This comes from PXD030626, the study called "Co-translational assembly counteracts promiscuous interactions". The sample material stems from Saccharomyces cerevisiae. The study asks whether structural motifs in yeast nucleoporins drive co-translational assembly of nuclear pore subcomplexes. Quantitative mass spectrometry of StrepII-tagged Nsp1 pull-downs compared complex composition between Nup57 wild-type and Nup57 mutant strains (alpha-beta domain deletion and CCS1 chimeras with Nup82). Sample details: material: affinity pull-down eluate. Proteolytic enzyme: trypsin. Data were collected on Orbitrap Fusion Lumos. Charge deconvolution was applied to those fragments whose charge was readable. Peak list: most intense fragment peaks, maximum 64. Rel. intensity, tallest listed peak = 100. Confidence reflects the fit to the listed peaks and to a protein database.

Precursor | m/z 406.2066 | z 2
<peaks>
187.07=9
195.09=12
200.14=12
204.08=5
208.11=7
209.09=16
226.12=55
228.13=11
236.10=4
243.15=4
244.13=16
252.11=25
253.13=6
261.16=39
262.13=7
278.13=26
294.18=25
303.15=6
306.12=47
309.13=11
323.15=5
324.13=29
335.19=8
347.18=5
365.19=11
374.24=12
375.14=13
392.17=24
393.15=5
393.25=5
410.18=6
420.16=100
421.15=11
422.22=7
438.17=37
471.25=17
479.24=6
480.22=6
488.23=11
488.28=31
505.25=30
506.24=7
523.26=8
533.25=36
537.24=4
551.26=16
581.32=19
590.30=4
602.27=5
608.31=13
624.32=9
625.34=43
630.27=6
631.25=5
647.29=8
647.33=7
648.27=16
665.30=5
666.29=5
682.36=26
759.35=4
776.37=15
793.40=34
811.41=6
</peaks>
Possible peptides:
  EGHNINK	high, 99%
Modifications: none
Molecular formula: C33H54N12O12
Calculated monoisotopic mass: 810.3984 Da
Mass error: +0.3 ppm
Intensity explained: 62%
Cleavages seen: 6 of 6
Observed mass: 810.399 Da
Termini: one end was not made by the enzyme
Order not shown by the fragments: none
Peak annotations:
<peaks>
187.07=9 <b2>
195.09=12 <GH internal>
200.14=12 <NI-CO internal>
204.08=5 <n/a>
208.11=7 <n/a>
209.09=16 <n/a>
226.12=55 <n/a>
228.13=11 <NI internal>
236.10=4 <n/a>
243.15=4 <y2-H2O>
244.13=16 <y2-NH3>
252.11=25 <HN internal>
253.13=6 <n/a>
261.16=39 <y2>
262.13=7 <n/a>
278.13=26 <n/a>
294.18=25 <n/a>
303.15=6 <n/a>
306.12=47 <b3-H2O>
309.13=11 <GHN internal>
323.15=5 <n/a>
324.13=29 <b3>
335.19=8 <n/a>
347.18=5 <n/a>
365.19=11 <HNI internal>
374.24=12 <y3>
375.14=13 <n/a>
392.17=24 <n/a>
393.15=5 <n/a>
393.25=5 <n/a>
410.18=6 <a4>
420.16=100 <b4-H2O>
421.15=11 <b4-NH3>
422.22=7 <GHNI internal>
438.17=37 <b4>
471.25=17 <y4-NH3>
479.24=6 <HNIN internal>
480.22=6 <n/a>
488.23=11 <n/a>
488.28=31 <y4>
505.25=30 <n/a>
506.24=7 <n/a>
523.26=8 <a5>
533.25=36 <b5-H2O>
537.24=4 <n/a>
551.26=16 <b5>
581.32=19 <n/a>
590.30=4 <n/a>
602.27=5 <n/a>
608.31=13 <y5-NH3>
624.32=9 <n/a>
625.34=43 <y5>
630.27=6 <n/a>
631.25=5 <n/a>
647.29=8 <b6-H2O>
647.33=7 <n/a>
648.27=16 <b6-NH3>
665.30=5 <b6>
666.29=5 <n/a>
682.36=26 <y6>
759.35=4 <n/a>
776.37=15 <n/a>
793.40=34 <n/a>
811.41=6 <parent>
</peaks>